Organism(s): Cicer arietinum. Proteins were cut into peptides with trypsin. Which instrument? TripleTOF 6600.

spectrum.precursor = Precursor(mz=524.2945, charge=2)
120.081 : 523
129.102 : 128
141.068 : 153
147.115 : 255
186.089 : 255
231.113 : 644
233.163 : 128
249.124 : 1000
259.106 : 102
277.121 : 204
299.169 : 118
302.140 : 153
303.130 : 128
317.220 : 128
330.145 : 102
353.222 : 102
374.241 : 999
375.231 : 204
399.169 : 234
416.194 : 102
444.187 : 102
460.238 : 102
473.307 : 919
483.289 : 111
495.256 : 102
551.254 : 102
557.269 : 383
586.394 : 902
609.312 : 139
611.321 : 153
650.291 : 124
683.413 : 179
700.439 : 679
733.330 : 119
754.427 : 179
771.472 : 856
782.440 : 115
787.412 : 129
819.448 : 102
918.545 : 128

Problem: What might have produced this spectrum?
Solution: EFANLVGGIK - very high

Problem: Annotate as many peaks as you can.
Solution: a2 (249.124); y4 (374.241); y5 (473.307); y6 (586.394); y8 (771.472); y7 (700.439); imm(F) (120.081); b5-H2O (557.269); y1 (147.115); AN internal (186.089); b2 (277.121); y7-NH3 (683.413); y1-H2O (129.102); y3 (317.220); y9 (918.545); b2-H2O (259.106); b3-H2O (330.145); b4-H2O (444.187)

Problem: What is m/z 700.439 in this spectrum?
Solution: The peak at m/z 700.439 is y7: the last 7 residues (NLVGGIK), charge 1+.